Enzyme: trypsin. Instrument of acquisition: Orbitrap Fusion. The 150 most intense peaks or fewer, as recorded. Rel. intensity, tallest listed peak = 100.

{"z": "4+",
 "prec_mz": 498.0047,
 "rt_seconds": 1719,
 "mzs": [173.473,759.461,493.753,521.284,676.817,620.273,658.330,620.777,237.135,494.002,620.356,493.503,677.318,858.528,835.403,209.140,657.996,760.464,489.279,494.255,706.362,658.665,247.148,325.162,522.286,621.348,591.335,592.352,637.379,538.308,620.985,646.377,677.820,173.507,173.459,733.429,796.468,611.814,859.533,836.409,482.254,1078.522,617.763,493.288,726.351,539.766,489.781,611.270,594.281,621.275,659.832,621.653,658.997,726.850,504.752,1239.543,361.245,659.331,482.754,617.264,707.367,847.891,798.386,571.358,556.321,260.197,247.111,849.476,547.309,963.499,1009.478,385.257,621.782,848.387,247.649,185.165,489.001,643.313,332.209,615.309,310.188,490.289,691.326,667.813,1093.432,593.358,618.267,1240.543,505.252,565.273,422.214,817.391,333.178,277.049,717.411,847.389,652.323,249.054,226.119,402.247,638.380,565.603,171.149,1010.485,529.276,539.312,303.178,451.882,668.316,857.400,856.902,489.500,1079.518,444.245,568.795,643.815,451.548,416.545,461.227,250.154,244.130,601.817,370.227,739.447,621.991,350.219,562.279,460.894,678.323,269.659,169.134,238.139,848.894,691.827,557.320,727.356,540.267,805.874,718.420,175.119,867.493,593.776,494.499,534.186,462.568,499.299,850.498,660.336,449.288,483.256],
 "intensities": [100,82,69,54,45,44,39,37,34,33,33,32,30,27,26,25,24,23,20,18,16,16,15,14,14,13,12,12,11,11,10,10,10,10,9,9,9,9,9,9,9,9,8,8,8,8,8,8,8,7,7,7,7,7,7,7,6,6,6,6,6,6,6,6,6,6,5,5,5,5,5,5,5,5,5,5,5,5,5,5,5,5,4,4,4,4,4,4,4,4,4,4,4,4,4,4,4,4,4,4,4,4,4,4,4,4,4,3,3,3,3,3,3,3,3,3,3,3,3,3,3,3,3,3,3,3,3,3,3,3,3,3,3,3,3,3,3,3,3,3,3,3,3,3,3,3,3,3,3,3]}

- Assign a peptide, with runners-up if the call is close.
  QGRPVVIC(cm)DKEDTETIK
Probability: 0.99

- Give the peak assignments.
  260.197	y2
361.245	y3
490.289	y4
591.335	y5
706.362	y6
835.403	y7
963.499	y8
482.254	y8++
1078.522	y9
539.766	y9++
1239.543	y10
620.273	y10++
676.817	y11++
451.548	y11+++
726.351	y12++
620.985	y16+++
538.308	b5
269.659	b5++
637.379	b6
237.135	y4-NH3++
817.391	y7-H2O
611.270	y10-H2O++
667.813	y11-H2O++
325.162	b3-NH3
422.214	b4-NH3
521.284	b5-NH3
620.356	b6-NH3
310.188	b6-H2O++
1009.478	b9-NH3
504.752	b9-H2O++
568.795	b10-H2O++
691.326	b12-NH3++
805.874	b14-H2O++
856.902	b15-NH3++
493.503	precursor-H2O++++
493.753	precursor-NH3++++
244.130	internal DK
249.054	internal C(cm)D-CO
277.049	internal C(cm)D
534.186	internal C(cm)DKE
451.882	y11+++ isotope
482.754	y8++ isotope
483.256	y8++ 2nd isotope
494.002	precursor-NH3++++ isotope
494.255	precursor-NH3++++ 2nd isotope
505.252	b9-H2O++ isotope
522.286	b5-NH3 isotope
539.312	b5 isotope
540.267	y9++ isotope
620.777	y10++ isotope
621.275	y10++ 2nd isotope
621.782	y10++ 3rd isotope
638.380	b6 isotope
668.316	y11-H2O++ isotope
677.318	y11++ isotope
677.820	y11++ 2nd isotope
678.323	y11++ 3rd isotope
691.827	b12-NH3++ isotope
707.367	y6 isotope
726.850	y12++ isotope
727.356	y12++ 2nd isotope
836.409	y7 isotope
857.400	b15-NH3++ isotope
1010.485	b9-NH3 isotope
1079.518	y9 isotope
1240.543	y10 isotope
Likely co-fragmented peptide: HVLVTLGEK [z=2] - y3 333.178, b3 350.219, b4 449.288, y5 547.309, y6 646.377, y7 759.461, y8 858.528